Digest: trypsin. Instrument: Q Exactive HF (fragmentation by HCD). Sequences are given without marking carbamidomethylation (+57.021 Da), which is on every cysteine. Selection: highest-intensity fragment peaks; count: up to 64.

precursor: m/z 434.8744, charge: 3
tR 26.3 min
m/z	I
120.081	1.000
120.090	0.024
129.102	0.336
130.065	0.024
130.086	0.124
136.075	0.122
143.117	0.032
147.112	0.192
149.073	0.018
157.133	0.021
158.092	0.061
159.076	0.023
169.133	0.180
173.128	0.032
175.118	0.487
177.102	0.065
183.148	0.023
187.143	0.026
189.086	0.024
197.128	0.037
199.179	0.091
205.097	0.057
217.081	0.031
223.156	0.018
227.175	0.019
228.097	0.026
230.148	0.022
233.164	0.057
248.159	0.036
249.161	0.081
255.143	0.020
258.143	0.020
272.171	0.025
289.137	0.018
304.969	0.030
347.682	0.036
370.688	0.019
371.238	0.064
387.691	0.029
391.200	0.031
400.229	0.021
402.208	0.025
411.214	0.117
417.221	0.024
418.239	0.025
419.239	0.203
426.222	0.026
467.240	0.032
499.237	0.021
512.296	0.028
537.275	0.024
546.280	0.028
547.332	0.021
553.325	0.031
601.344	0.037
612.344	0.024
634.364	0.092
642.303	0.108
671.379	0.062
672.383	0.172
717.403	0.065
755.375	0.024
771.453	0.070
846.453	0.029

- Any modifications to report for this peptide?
  Yes, oxidation on M6.

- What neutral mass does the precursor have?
  Using (m/z − 1.00728) × 3, the mass is 1301.601 Da.

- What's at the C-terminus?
  Arginine [R].

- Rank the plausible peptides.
  1) FGTSEM(+15.99)SKPFR - very strong, 99%

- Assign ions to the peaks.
  120.081  F immonium
158.092  y1-NH3
159.076  GT internal
175.118  y1
177.102  a2
189.086  TS internal
205.097  b2
217.081  SE internal
391.200  y6²⁺
402.208  y3-NH3
419.239  y3
467.240  y8-CH4SO²⁺
499.237  y8²⁺
547.332  y4
634.364  y5
717.403  y6-CH4SO

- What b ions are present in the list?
  b2.

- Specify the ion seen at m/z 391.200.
  m/z 391.200, ion y6²⁺, the last 6 residues (MSKPFR), charge 2+.

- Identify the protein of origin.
  E3 SUMO-protein ligase RanBP2 (Ranbp2, Q9ERU9), residues 1538 to 1548.

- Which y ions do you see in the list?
  y1, y3, y4, y5, y6 and y8.